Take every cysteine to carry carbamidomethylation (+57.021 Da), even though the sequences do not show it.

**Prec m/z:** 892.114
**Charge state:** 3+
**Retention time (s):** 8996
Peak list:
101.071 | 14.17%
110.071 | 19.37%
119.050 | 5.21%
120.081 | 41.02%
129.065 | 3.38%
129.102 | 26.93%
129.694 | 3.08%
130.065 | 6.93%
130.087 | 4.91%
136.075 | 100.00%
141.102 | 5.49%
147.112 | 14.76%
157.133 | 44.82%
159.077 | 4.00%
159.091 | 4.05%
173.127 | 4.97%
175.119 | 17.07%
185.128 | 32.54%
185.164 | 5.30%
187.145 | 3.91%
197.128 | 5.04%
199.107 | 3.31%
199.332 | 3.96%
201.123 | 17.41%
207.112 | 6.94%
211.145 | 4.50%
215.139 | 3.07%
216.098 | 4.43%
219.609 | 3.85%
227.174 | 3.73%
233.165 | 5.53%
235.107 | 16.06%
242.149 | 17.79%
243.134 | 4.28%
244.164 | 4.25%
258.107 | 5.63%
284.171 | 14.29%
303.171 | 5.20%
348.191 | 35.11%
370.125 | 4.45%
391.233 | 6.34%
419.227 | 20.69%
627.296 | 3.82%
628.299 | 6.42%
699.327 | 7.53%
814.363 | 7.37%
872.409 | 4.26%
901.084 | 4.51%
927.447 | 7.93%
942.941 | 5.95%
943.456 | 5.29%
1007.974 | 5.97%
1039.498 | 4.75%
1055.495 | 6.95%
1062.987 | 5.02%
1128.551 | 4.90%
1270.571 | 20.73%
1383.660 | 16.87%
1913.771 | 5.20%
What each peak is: 147.11: y1, 284.17: y2, 628.30: y5, 814.36: y7, 927.45: y8, 1055.50: y9, 1383.66: y12, 185.13: b2, 348.19: b3, 419.23: b4, 129.10: y1-H2O, 130.09: y1-NH3, 627.30: y11-NH3²⁺, 1062.99: y18-NH3²⁺, 157.13: a2, 391.23: a4, 159.08: internal AS, 173.13: internal LS-CO, 201.12: internal LS, 207.11: internal YA-CO, 216.10: internal SQ, 235.11: internal YA, 242.15: internal LQ, 258.11: internal QE, 101.07: Q immonium, 110.07: H immonium, 136.08: Y immonium
Peptide call: ALYALQEEMLQLSQQLDASEQHK picked at isotope +1 (confidence 75%) / ALYALQEEMLQ(+0.98)LSQQLDASEQHK (confidence 10%) / something unlisted (confidence 15%)
Either deamidation, or the instrument picked a heavier isotope.
Taxon: Homo sapiens; Neutral mass: 2673.320 Da (M+1 peak)

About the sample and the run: Source organism: Homo sapiens. Sample conditions: strain: primary erythroid progenitor (CFU-E) cells; material: whole cell lysate; clinical group: healthy donor; treatment: unstimulated, growth factor deprived; method: label-free LC-MS/MS, Q Exactive. Digestion enzyme: trypsin. The peptide ions were fragmented by HCD.